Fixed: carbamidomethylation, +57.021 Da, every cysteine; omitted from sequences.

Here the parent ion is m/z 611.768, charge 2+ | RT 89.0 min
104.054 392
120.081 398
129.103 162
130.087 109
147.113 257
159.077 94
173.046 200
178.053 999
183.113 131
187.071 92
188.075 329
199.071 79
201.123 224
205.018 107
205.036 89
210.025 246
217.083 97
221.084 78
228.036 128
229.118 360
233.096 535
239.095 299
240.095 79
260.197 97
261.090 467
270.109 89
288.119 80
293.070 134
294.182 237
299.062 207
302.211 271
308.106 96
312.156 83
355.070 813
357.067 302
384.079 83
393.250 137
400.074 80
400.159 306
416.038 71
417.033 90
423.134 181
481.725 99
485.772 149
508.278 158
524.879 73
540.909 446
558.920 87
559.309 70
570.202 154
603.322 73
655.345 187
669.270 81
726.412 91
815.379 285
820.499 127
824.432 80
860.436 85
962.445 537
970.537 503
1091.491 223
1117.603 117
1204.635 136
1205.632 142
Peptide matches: {"MEFCFDVFK": "99%"}
Modifications: only the fixed ones | Chemical formula: C57H79N11O15S2 | Bonds covered: 8 of 8 | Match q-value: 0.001 | Observed mass: 1221.521 Da | Peptide ends: one end was not made by the enzyme | Residues the ladder does not order: none
Fragment assignments: 147.113 -> y1, 294.182 -> y2, 393.250 -> y3, 508.278 -> y4, 655.345 -> y5, 815.379 -> y6, 962.445 -> y7, 481.725 -> y7^2+, 1091.491 -> y8, 261.090 -> b2, 129.103 -> y1-H2O, 130.087 -> y1-NH3, 233.096 -> a2, 423.134 -> int CFD, 570.202 -> int FCFD, 104.054 -> imm. M, 120.081 -> imm. F

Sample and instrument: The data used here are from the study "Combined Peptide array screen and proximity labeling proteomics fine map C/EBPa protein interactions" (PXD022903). The specimen is from Homo sapiens. Experimental condition: strain: NB4; material: cells; extract: neutravidin pulldown of biotinylated proteins; method: BioID, label-free DDA, Q Exactive HF-X. Digestion protease: trypsin. These are HCD spectra.